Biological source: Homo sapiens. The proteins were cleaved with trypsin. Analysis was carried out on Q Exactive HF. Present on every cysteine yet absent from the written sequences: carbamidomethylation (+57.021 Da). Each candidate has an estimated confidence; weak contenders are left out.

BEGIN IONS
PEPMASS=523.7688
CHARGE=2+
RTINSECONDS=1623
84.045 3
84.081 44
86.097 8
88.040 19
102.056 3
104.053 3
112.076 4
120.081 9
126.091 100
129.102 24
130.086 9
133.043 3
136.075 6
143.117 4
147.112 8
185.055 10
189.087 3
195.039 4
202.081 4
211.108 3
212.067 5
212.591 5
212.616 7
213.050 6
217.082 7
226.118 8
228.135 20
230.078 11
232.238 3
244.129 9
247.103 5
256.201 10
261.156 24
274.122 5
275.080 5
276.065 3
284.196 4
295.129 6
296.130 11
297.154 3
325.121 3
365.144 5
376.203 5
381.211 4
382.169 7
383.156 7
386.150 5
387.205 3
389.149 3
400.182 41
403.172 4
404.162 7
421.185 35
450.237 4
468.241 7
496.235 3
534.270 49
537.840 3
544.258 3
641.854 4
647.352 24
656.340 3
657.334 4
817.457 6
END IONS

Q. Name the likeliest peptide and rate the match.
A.
  DNK(ac)ILCNK | 99%

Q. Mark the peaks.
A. 126.091 is K(ac)-NH3 immonium, 534.270 is y4, 84.081 is K-NH3 immonium, 400.182 is b3, 421.185 is y3, 261.156 is y2, 647.352 is y5, 129.102 is y1-H2O, 88.040 is a1, 230.078 is b2, 256.201 is int. K(ac)I-CO, 244.129 is y2-NH3, 130.086 is y1-NH3, 147.112 is y1, 86.097 is L/I immonium, 383.156 is b3-NH3, 404.162 is y3-NH3, 382.169 is b3-H2O, 213.050 is b2-NH3, 817.457 is y6, 274.122 is int. LC, 275.080 is int. CN, 212.067 is b2-H2O, 143.117 is K(ac) immonium, 403.172 is y3-H2O, 284.196 is int. K(ac)I, 202.081 is a2, 496.235 is b4-NH3, 387.205 is int. ILC, 133.043 is C(cam) immonium